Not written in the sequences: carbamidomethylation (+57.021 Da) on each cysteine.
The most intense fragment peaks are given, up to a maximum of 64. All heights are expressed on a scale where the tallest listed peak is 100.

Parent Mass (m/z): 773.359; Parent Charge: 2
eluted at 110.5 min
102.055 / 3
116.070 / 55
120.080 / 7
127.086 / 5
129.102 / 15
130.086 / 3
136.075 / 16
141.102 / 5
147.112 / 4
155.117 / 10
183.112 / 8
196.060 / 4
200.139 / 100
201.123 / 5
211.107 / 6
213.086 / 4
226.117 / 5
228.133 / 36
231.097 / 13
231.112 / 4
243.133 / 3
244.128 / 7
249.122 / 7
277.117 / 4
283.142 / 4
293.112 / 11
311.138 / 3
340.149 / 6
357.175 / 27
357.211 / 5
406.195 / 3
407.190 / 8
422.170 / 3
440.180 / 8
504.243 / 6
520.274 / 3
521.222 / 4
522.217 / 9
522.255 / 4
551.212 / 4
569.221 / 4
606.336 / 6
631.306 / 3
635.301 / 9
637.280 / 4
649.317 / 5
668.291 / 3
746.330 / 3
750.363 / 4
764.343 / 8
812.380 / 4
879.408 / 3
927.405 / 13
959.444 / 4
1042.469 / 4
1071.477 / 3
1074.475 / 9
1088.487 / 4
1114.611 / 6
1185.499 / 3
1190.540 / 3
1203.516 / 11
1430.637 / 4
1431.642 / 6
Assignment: NIEFYELDKYDP
Confidence: confident, 99%
Molecular formula: C72H100N14O24
Share of listed intensity explained: 71%
Cleavages seen: 9 of 11
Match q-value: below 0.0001
Order not fixed by the main ion series: N1-I2, K9-Y10
Peak annotations: [(102.055, "immonium E"), (116.070, "y1"), (120.080, "immonium F"), (136.075, "immonium Y"), (200.139, "a2"), (211.107, "b2-NH3"), (213.086, "y2-H2O"), (228.133, "b2"), (231.097, "y2"), (243.133, "internal IE"), (244.128, "internal DK"), (249.122, "internal EF-CO"), (277.117, "internal EF"), (283.142, "internal FY-CO"), (293.112, "internal YE"), (311.138, "internal FY"), (340.149, "b3-NH3"), (357.175, "b3"), (357.211, "internal LDK"), (406.195, "internal YEL"), (407.190, "internal DKY"), (422.170, "internal EFY-H2O"), (440.180, "internal EFY"), (504.243, "b4"), (520.274, "internal LDKY"), (521.222, "internal YELD"), (522.217, "internal DKYD"), (522.255, "y4"), (569.221, "internal EFYE"), (637.280, "y5"), (750.363, "y6"), (764.343, "parent-H2O++"), (879.408, "y7"), (1042.469, "y8"), (1430.637, "b11"), (1431.642, "b11 13C")]

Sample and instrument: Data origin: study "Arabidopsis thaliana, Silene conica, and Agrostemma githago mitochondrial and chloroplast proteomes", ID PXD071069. The protease used was trypsin. Measured on Q Exactive HF (HCD).